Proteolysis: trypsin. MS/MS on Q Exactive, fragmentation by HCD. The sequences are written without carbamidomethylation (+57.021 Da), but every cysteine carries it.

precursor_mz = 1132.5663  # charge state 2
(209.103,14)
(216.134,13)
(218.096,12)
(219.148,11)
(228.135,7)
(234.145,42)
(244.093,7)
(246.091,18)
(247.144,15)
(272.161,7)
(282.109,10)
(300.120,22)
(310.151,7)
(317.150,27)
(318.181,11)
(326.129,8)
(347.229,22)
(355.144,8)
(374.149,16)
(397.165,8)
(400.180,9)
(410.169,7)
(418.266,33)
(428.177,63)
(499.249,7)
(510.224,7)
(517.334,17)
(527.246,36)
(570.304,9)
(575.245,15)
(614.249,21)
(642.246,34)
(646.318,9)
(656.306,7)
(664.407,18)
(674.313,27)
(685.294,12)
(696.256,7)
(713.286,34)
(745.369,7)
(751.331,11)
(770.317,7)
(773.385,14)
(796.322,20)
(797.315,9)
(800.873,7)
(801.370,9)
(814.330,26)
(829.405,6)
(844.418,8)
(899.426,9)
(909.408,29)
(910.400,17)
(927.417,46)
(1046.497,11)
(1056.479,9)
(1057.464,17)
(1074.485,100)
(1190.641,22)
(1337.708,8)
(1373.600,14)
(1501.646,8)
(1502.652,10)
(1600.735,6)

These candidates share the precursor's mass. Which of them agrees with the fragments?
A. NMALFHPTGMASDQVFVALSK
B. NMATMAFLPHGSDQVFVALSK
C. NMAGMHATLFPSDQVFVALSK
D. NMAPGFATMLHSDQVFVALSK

C, NMAGMHATLFPSDQVFVALSK. Matched b and y fragment ions: 12 for A, 11 for B, 19 for C and 11 for D.

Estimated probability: 0.99
Marked peaks: internal HA 209.103 | y2-H2O 216.134 | a2 218.096 | internal VF-CO 219.148 | internal QV 228.135 | y2 234.145 | internal DQ 244.093 | b2 246.091 | internal VF 247.144 | internal ALS 272.161 | internal PSD-H2O 282.109 | internal PSD 300.120 | internal HAT 310.151 | internal FVA 318.181 | internal GMH 326.129 | y3 347.229 | b4 374.149 | internal AGMH 397.165 | y4 418.266 | internal PSDQ 428.177 | y5 517.334 | internal PSDQV 527.246 | b6 642.246 | y6 664.407 | internal PSDQVF 674.313 | a7 685.294 | b7-NH3 696.256 | b7 713.286 | b14++ 751.331 | b8-H2O 796.322 | b15++ 800.873 | b15++ M+1 801.370 | b8 814.330 | a9 899.426 | b9-H2O 909.408 | b9 927.417 | a10 1046.497 | b10-H2O 1056.479 | b10-NH3 1057.464 | b10 1074.485 | y11 1190.641 | y12 1337.708 | b13 1373.600 | b14 1501.646 | b14 M+1 1502.652 | b15 1600.735